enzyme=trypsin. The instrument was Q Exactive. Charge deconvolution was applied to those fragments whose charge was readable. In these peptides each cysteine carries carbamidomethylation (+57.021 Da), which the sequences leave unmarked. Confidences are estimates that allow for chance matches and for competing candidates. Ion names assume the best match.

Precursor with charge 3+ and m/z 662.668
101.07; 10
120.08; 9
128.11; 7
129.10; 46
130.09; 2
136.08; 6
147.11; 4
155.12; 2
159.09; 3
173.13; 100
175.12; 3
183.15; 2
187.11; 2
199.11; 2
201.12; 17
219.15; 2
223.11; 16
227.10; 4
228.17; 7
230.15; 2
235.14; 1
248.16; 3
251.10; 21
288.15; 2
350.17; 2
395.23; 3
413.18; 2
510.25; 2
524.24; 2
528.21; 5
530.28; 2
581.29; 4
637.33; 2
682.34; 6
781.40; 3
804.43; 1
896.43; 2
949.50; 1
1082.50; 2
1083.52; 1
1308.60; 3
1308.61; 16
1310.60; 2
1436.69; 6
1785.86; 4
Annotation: y1 (147.11); y2 (248.16); y3 (395.23); y4 (510.25); y5 (581.29); y6 (682.34); y7 (781.40); y8 (896.43); y9 (1082.50); y11 (1308.61); y12 (1436.69); y15 (1785.86); b2 (201.12); b3 (288.15); y1-H2O (129.10); y1-NH3 (130.09); y2-H2O (230.15); a2 (173.13); int(VS) (187.11); int(PE-CO) (199.11); int(SY-CO) (223.11); int(PE) (227.10); int(VK) (228.17); int(SY) (251.10); int(VSY) (350.17); int(PEW) (413.18); int(PEWD) (528.21); imm F (120.08); imm Y (136.08); imm W (159.09)
Rank 1: TVSYVKPEWDVTADFTK (99%)
Modifications: none | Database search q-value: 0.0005 | Stretches of unproven order: T1-V2, Y4-V5, P7-E8